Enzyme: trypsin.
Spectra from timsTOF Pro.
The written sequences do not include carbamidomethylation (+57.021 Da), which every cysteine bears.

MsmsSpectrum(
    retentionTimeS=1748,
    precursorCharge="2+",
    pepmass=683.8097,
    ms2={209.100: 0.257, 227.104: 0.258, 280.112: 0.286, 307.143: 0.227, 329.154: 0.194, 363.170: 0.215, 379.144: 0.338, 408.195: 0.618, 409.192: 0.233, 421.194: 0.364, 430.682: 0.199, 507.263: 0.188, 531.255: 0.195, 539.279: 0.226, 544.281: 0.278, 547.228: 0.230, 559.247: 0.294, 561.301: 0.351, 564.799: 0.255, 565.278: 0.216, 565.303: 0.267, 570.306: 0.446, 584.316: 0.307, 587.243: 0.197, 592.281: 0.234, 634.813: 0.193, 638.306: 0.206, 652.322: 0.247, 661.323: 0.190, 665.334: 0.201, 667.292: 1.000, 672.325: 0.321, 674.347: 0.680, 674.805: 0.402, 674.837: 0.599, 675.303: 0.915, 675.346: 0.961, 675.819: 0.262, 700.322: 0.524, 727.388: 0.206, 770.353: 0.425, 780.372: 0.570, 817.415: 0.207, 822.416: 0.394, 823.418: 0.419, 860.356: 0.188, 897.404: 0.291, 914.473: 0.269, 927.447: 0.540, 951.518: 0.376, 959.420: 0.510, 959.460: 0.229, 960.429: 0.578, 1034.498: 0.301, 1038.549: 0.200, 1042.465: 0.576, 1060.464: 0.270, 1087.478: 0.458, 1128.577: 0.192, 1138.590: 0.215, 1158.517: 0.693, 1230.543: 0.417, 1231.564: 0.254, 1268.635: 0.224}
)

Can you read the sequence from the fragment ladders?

With m/z 683.8097 and charge 2+, the precursor has a neutral mass of 1365.605 Da.

y series, read from the C-terminus, starting from water plus a proton (19.018):
y2 307.143: +288.125 = a gap that may be C(+57.02) + K (this step gives no order)
y3 408.195: +101.052 = T
y4 507.263: +99.068 = V
y5 667.292: +160.029 = C(+57.02)
y6 780.372: +113.080 = L/I
y7 927.447: +147.075 = F
y8 1087.478: +160.031 = C(+57.02)
y9 1158.517: +71.039 = A
From: last y ion; to: whole peptide (MH+); difference: 208.10 = a gap that may be A + H (this step gives no order)

Here is the b series, read from the N-terminus and starting from a proton (1.007):
b2 209.100: +208.093 = a gap that may be A + H (this step gives no order)
b(n) 587.243: +378.143 = residues not identified by this step
b(n) 700.322: +113.079 = L/I
b(n) 860.356: +160.034 = C(+57.02)
b(n) 959.420: +99.064 = V
b(n) 1060.464: +101.044 = T
Delta (MH+ - H2O - last b): 288.14 = a gap that may be C(+57.02) + K (this step gives no order)

Sequence with mass gaps: [gap 208.093]ACFLCVT[gap 288.125]. I and L are not distinguished.

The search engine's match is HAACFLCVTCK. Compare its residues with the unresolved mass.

208.093 = HA (calculated 208.096)
288.125 = C[+57.0215]K (calculated 288.126)
Its calculated mass is 1365.599 Da, and the precursor gives 1365.605.

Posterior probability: 0.99
Annotated peaks:
y2: 307.14
y3: 408.20
y4: 507.26
y5: 667.29
y6: 780.37
y7: 927.45
y8: 1087.48
y9: 1158.52
b2: 209.10
b5: 587.24
b6: 700.32
b7: 860.36
b7++: 430.68
b8: 959.42
b9: 1060.46
b9-H2O: 1042.47
a5: 559.25
a6: 672.33
p-H2O++: 674.81
p-NH3++: 675.30
internal ACF: 379.14
internal CFL: 421.19
b8 M+1: 960.43